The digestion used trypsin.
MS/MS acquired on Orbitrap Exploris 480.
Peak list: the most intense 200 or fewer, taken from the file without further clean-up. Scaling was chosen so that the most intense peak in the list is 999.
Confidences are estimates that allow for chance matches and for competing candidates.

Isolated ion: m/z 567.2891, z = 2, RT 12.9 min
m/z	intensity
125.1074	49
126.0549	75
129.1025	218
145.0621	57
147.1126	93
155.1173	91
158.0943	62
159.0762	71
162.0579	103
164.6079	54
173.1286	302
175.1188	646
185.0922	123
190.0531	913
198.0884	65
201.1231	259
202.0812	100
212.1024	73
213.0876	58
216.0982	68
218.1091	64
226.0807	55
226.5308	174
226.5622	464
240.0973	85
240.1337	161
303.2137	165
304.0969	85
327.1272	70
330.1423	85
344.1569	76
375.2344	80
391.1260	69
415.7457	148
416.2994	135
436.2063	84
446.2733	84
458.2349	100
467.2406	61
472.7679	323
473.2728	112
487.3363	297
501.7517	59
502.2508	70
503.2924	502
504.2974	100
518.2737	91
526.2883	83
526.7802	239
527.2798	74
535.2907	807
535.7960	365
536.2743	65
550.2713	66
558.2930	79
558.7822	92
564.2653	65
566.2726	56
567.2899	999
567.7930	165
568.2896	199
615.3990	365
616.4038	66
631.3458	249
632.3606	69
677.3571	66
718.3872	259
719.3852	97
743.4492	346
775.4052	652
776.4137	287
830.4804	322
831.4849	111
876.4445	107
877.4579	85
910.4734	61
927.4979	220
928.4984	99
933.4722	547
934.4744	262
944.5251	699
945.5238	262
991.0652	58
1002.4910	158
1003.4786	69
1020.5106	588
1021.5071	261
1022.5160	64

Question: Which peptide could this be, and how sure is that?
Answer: [Acetyl]-M[Oxidation]NSQQALKR
Confidence: 99%

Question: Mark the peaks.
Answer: y1 = 175.1188, y2 = 303.2137, y3 = 416.2994, y4 = 487.3363, y5 = 615.3990, y6 = 743.4492, y7 = 830.4804, y7^2 = 415.7457, y8 = 944.5251, y8^2 = 472.7679, b1 = 190.0531, b2 = 304.0969, b3 = 391.1260, y1-17 = 158.0943, y8-17 = 927.4979, b2-64 = 240.0973, b3-64 = 327.1272, a1 = 162.0579, parent-64^2 = 535.2907, parent-18^2 = 558.2930, parent-17^2 = 558.7822, parent^2 = 567.2899, internal-NSQ = 330.1423, internal-SQQ = 344.1569, y8^2 M+1 = 473.2728, parent-64^2 M+1 = 535.7960, parent^2 M+1 = 567.7930, parent^2 M+2 = 568.2896, y5 M+1 = 616.4038, y7 M+1 = 831.4849, y8-17 M+1 = 928.4984, y8 M+1 = 945.5238
Further peaks fit a co-eluting peptide: LSGTGSQGATVR [z=2] - b2 = 201.1231, y3 = 375.2344, y4 = 446.2733, y5 = 503.2924, y7 = 718.3872, y8 = 775.4052, y10 = 933.4722, y11 = 1020.5106